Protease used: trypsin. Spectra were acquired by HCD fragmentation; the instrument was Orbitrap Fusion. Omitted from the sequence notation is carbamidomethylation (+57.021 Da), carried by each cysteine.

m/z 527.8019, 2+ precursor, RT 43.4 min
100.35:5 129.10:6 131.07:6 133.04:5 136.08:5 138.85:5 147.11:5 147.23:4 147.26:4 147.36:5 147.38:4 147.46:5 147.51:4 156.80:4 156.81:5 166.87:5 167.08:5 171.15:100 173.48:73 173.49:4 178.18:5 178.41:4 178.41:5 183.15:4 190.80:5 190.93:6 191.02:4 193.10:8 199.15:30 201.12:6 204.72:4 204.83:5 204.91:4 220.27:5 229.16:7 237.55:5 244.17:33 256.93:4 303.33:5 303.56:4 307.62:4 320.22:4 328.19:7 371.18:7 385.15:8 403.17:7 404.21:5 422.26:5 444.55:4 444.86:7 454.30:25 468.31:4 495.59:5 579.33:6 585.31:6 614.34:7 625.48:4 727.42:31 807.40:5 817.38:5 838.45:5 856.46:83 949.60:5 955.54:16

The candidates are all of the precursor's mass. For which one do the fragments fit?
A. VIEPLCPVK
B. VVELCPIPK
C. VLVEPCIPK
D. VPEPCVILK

Answer: B

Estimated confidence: confident, 99%
Fragment annotation:
y1-H2O 129.10
imm(C(cam)) 133.04
y1 147.11
a2 171.15
b2 199.15
y2 244.17
b3 328.19
int LCP 371.18
int ELC-H2O 385.15
int ELC 403.17
y4 454.30
y5 614.34
y6 727.42
y7-H2O 838.45
y7 856.46
y8 955.54